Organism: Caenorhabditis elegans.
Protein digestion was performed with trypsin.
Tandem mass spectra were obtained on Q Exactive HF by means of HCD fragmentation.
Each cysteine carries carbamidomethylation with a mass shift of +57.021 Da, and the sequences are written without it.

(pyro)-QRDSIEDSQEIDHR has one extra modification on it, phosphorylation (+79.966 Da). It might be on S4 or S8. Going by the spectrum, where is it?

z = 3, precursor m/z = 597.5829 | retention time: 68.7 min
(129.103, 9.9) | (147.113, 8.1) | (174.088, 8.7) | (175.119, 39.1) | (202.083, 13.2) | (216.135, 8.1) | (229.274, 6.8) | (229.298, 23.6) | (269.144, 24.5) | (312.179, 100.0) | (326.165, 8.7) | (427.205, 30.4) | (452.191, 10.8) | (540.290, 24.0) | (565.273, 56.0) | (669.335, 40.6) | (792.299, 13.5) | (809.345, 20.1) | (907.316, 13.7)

Result: site S4, (pyro)-QRDS(ph)IEDSQEIDHR. Compatible with b6 at 792.299 and b7 at 907.316: S4. Not compatible: S8.

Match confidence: 98%
Explained peaks:
* 175.12 = y1
* 312.18 = y2
* 326.17 = y5-H2O++
* 427.21 = y3
* 452.19 = b4-H3PO4
* 540.29 = y4
* 565.27 = b5-H3PO4
* 669.34 = y5
* 792.30 = b6
* 809.35 = b7-H3PO4
* 907.32 = b7